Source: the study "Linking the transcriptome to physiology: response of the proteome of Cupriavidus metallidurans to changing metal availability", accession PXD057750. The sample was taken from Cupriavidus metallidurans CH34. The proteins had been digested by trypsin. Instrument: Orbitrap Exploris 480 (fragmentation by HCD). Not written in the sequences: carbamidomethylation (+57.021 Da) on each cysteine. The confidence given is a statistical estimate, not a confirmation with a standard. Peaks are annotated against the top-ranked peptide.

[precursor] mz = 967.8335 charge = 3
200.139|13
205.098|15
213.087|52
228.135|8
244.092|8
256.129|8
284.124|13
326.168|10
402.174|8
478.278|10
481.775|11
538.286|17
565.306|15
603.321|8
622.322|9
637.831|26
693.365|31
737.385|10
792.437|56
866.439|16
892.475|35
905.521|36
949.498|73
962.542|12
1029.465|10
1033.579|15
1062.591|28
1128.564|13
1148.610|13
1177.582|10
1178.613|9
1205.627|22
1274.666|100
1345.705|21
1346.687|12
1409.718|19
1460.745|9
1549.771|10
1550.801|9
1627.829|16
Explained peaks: 538.286 y4, 892.475 y8, 949.498 y9 +G, 1062.591 y10 +I, 1274.666 y12 +PD, 637.831 y12^2, 1345.705 y13 +A, 1549.771 y15 +GF, 228.135 b2 +NI, 478.278 b4 +LH, 565.306 b5 +S, 622.322 b6 +G, 693.365 b7 +A, 792.437 b8 +V, 905.521 b9 +I, 962.542 b10 +G, 481.775 b10^2, 1033.579 b11 +A, 1148.610 b12 +D, 1205.627 b13 +G, 603.321 b13^2, 1409.718 b15 +FG, 1627.829 b17 +FA, 200.139 a2, 205.098 int. GF, 213.087 int. PD, 244.092 int. GAD, 256.129 int. GPT, 284.124 int. APD, 326.168 int. PDI
Peptide candidates:
1) NILHSGAVIGADGFGFAPDIGPTGVEYVK (0.99)
Modified residues: none | Monoisotopic mass: 2900.4709 Da | Precursor mass error: +2.7 ppm | Matched intensity: 87% | Bonds covered: 19 of 28 | Protein match: UDP-3-O-acylglucosamine N-acyltransferase (lpxD, Q1LNE8) | Protein positions: 179-207 | Observed mass: 2900.479 Da | Order taken from the database: N1-I2, L3-H4, P18-D19, P22-V25, E26-K29